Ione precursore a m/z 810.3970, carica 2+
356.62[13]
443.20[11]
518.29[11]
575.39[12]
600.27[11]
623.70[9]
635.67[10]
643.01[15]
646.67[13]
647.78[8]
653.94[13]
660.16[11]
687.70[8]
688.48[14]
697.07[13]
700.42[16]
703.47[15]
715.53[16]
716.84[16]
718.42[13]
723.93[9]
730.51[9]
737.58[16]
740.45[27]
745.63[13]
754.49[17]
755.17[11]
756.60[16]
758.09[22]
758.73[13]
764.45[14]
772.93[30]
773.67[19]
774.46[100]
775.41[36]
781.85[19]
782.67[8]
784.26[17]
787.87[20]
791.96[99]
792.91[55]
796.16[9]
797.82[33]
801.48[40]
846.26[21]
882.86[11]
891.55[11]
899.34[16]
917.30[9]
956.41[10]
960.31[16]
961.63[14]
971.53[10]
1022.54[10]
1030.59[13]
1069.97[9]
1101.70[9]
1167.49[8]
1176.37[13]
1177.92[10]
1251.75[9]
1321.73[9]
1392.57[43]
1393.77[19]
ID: VQSEDTSVAQGTLER, probability 99%
Theoretical neutral mass: 1618.7798 Da; Error: -0.2 ppm; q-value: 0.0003; From protein: RING-type domain-containing protein (KP509_20G018700, A0A8T2SDK0); Location: 12-26; Taxon: Ceratopteris richardii; Residues the ladder does not order: V1-Q2, S3-E4, D5-T6, S7-V8, T12-R15
Fragment assignments:
y4	518.29
y5	575.39
b6	660.16
y6	703.47
y7	774.46
y7 13C	775.41
prec-H2O²⁺	801.48
b8	846.26
b9-H2O	899.34
b9	917.30
y9	960.31
y11	1176.37
y13	1392.57
y13 13C	1393.77

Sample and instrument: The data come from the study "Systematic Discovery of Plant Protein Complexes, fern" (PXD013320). The sample under study is from Ceratopteris richardii. Conditions of this sample: run type: fraction series; material: frond extract; extract: native extract, size exclusion chromatography. Proteolysis was carried out with trypsin. Acquisition instrument: Orbitrap Fusion. MS2 resolution: low (0.5 m/z tolerance).